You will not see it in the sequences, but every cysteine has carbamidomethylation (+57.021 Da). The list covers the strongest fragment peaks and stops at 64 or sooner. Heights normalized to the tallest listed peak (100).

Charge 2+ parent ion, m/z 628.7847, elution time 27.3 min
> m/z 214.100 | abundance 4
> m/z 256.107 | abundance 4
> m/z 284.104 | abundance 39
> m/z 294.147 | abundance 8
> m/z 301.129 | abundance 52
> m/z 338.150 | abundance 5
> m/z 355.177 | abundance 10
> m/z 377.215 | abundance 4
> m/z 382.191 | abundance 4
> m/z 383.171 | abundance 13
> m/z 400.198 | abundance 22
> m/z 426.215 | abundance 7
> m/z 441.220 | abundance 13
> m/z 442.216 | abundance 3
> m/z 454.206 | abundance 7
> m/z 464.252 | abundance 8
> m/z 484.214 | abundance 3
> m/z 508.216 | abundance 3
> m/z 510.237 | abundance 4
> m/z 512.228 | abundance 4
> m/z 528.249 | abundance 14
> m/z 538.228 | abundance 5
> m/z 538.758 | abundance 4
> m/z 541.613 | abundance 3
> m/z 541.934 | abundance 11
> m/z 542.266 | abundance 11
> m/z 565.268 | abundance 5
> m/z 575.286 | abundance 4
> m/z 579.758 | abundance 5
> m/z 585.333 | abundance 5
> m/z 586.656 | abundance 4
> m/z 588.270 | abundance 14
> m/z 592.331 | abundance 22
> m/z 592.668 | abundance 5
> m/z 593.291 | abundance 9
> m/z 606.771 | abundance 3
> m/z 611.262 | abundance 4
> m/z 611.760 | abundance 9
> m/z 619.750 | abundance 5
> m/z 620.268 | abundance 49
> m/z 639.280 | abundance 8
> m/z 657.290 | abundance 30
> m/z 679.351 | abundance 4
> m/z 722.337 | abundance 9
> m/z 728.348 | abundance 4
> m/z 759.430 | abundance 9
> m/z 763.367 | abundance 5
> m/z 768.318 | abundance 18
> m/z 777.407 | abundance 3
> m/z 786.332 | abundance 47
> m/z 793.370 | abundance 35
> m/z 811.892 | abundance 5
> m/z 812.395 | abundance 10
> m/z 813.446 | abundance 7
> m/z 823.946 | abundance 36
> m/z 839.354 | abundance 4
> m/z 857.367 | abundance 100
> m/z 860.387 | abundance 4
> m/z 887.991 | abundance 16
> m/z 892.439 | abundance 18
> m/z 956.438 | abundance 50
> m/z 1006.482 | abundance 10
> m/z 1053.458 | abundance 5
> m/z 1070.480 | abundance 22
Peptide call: WNVAEESFM(+15.99)K (99%)
Modified residues: oxidation on M9
Molecular formula: C56H81N13O18S
Monoisotopic mass: 1255.5543 Da
Intensity explained: 69%
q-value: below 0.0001
Protein: TonB-dependent receptor, plug (NU08_2201, A0A444VYC0)
Location: 834-843
Neutral mass: 1255.555 Da
Order taken from the database: M9-K10
Fragment assignments: 284.104 (b2-NH3); 294.147 (y2); 301.129 (b2); 377.215 (y3-CH4SO); 382.191 (b3-H2O); 383.171 (b3-NH3); 400.198 (b3); 441.220 (y3); 454.206 (b4-NH3); 464.252 (y4-CH4SO); 510.237 (y4-H2O); 528.249 (y4); 593.291 (y5-CH4SO); 620.268 (precursor-NH3^2); 639.280 (y5-H2O); 657.290 (y5); 722.337 (y6-CH4SO); 768.318 (y6-H2O); 786.332 (y6); 793.370 (y7-CH4SO); 839.354 (y7-H2O); 857.367 (y7); 892.439 (y8-CH4SO); 956.438 (y8); 1006.482 (y9-CH4SO); 1053.458 (y9-NH3); 1070.480 (y9)

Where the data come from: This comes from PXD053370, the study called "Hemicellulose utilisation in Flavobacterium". Organism of origin: Flavobacterium sp. F52. Conditions of this sample: strain: DSM2064 (UW101); material: whole cells; medium: minimal A medium with xyloglucan. Proteins were digested with trypsin. Instrument for these spectra: Orbitrap Fusion.